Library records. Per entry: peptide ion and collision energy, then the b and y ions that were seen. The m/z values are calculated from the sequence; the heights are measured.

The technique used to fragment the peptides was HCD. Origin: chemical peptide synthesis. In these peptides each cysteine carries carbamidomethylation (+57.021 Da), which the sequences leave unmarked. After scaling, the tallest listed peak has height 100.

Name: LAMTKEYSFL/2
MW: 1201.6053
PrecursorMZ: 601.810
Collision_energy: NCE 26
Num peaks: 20
132.102 43 y1
185.128 75 b2
279.170 47 y2
316.169 7 b3
366.202 5 y3
417.217 8 b4
462.728 4 b8^2+
509.749 20 y8^2+
529.266 3 y4
536.263 5 b9^2+
545.312 2 b5
658.308 3 y5
674.354 9 b6
786.403 22 y6
837.417 16 b7
887.451 65 y7
924.450 60 b8
1018.491 100 y8
1071.518 39 b9
1089.529 37 y9

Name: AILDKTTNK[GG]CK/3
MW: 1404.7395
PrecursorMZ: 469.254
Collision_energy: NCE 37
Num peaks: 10
147.113 95 y1
185.128 63 b2
307.143 59 y2
497.261 47 y7^2+
549.281 39 y3
554.774 36 y8^2+
611.316 35 y9^2+
663.324 36 y4
764.372 75 y5
865.420 100 y6

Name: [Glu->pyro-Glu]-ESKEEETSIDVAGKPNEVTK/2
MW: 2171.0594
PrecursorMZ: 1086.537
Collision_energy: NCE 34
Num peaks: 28
147.113 5 y1
248.160 14 y2
327.166 9 b3
347.229 9 y3
456.209 38 b4
476.271 7 y4
585.251 24 b5
590.314 5 y5
687.367 100 y6
714.294 15 b6
815.342 7 b7
815.462 8 y7
872.484 27 y8
902.374 6 b8
923.457 2 y17^2+
943.521 29 y9
1015.458 4 b9
1042.589 20 y10
1130.485 16 b10
1157.616 30 y11
1229.553 4 b11
1270.700 10 y12
1300.590 3 b12
1357.732 16 y13
1458.780 14 y14
1485.707 6 b14
1587.822 5 y15
1716.865 2 y16

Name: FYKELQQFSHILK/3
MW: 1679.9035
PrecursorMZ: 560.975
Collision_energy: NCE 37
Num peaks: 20
147.113 100 y1
255.674 7 y4^2+
260.197 69 y2
311.139 23 b2
373.281 30 y3
405.213 16 b6^2+
439.234 10 b3
510.340 29 y4
568.277 56 b4
597.372 57 y5
681.361 30 b5
685.893 21 y11^2+
744.440 49 y6
767.425 9 y12^2+
809.419 19 b6
872.499 24 y7
937.478 10 b7
1000.557 14 y8
1113.641 11 y9
1242.684 13 y10